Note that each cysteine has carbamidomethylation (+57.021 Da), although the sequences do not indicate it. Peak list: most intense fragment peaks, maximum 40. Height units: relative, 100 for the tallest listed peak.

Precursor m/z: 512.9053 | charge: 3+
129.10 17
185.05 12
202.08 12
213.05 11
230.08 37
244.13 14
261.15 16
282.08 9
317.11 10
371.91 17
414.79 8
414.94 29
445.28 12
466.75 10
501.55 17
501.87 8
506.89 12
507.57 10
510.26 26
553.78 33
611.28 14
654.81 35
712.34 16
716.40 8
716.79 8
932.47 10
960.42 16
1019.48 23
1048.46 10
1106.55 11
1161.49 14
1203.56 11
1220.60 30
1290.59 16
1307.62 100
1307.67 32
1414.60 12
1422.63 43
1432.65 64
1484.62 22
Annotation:
* 261.15 = y2 +NK
* 445.28 = y4 +AL
* 716.40 = y6 +RD
* 932.47 = y8 +TD
* 510.26 = y9^2 +S
* 1106.55 = y10 +S
* 553.78 = y10^2
* 1220.60 = y11 +N
* 1307.62 = y12 +S
* 1422.63 = y13 +D
* 230.08 = b2 +ND
* 317.11 = b3 +S
* 129.10 = y1-H2O
* 244.13 = y2-NH3
* 1203.56 = y11-NH3
* 1290.59 = y12-NH3
* 213.05 = b2-NH3
* 506.89 = precursor-H2O^3
Likeliest peptide: NDSNSSTDRDALNK
Certainty: 99%
PTMs: none
Molecular formula: C58H97N21O28
Theoretical neutral mass: 1535.6812 Da
Error: +8.4 ppm
Neutral mass: 1535.694 Da
Stretches of unproven order: T7-D8, R9-D10, A11-L12, N13-K14

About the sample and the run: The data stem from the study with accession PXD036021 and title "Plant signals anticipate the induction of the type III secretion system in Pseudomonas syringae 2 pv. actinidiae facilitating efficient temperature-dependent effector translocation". The sample was taken from Pseudomonas syringae. Digested with trypsin. The measurements were made on TripleTOF 5600.